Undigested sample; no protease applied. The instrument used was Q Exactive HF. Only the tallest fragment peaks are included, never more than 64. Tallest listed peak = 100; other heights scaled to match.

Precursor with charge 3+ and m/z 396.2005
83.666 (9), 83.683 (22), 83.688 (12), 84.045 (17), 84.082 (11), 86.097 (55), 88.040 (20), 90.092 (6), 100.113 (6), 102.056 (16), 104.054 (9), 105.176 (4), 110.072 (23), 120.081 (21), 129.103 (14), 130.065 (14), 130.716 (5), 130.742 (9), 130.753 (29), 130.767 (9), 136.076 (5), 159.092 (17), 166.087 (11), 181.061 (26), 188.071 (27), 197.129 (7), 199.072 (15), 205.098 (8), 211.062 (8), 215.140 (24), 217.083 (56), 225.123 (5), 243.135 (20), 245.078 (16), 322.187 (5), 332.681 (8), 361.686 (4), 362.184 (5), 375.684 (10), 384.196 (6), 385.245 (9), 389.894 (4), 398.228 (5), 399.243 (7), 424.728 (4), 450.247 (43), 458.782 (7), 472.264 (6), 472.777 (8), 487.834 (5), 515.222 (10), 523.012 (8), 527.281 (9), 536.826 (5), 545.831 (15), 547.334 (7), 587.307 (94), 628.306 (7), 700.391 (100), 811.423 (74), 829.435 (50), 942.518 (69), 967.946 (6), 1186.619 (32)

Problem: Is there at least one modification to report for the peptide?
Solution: None.

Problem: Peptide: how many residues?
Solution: 9 residues.

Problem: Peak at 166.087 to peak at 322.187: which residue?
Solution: Difference 156.100, in line with arginine (R) (residue mass 156.101).

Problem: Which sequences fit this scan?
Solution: DELELHQRF
Chance of being right: 0.99
Close rivals: none close

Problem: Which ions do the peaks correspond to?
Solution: {"84.045": "imm(E-H2O)", "86.097": "imm(L/I)", "88.040": "a1", "102.056": "imm(E)", "110.072": "imm(H)", "120.081": "imm(F)", "166.087": "y1", "215.140": "int EL-CO", "217.083": "a2", "225.123": "int EL-H2O", "243.135": "int EL", "245.078": "b2", "322.187": "y2", "450.247": "y3", "527.281": "y8-H2O^2", "587.307": "y4", "700.391": "y5", "811.423": "y6-H2O", "829.435": "y6", "942.518": "y7"}

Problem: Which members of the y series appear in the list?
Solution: y1, y2, y3, y4, y5, y6 and y7.

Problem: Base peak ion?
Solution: mz=700.391; ion=y5; description=the last 5 residues (LHQRF), charge 1+

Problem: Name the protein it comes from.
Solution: Zinc finger MYND domain-containing protein 11 (ZMYND11, Q15326), residues 348 to 356.

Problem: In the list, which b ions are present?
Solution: b2.